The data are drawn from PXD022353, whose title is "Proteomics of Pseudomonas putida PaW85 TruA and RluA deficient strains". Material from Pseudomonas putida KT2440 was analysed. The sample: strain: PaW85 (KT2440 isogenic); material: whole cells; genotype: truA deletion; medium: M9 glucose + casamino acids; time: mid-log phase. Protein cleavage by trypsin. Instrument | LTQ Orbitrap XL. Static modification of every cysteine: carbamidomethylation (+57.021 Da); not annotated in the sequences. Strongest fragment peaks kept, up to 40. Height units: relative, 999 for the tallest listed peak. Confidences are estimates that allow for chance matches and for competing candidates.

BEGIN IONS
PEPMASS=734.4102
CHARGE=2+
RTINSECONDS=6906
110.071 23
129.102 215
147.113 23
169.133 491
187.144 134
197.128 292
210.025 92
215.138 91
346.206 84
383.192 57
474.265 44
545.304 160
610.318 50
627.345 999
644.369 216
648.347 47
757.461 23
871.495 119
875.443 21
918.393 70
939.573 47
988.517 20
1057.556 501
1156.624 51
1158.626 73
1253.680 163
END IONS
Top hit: LTPVGENIVAQAQK [near certain]
PTMs: none
Molecular formula: C64H110N18O21
Calculated monoisotopic mass: 1466.8093 Da
Precursor error: -2.3 ppm
From protein: Oxidative and nitrosative stress transcriptional dual regulator (oxyR, Q88C74)
Protein positions: 57-70
Species: Pseudomonas putida
Measured neutral mass: 1466.806 Da
Assigned peaks:
y1-H2O 129.102
y1 147.113
a2 187.144
b2-H2O 197.128
b2 215.138
y3 346.206
int PVGE 383.192
y4 474.265
y5 545.304
int PVGENI 610.318
y12++ 627.345
y6 644.369
y7 757.461
y8 871.495
y10 1057.556
y11 1156.624
y12 1253.680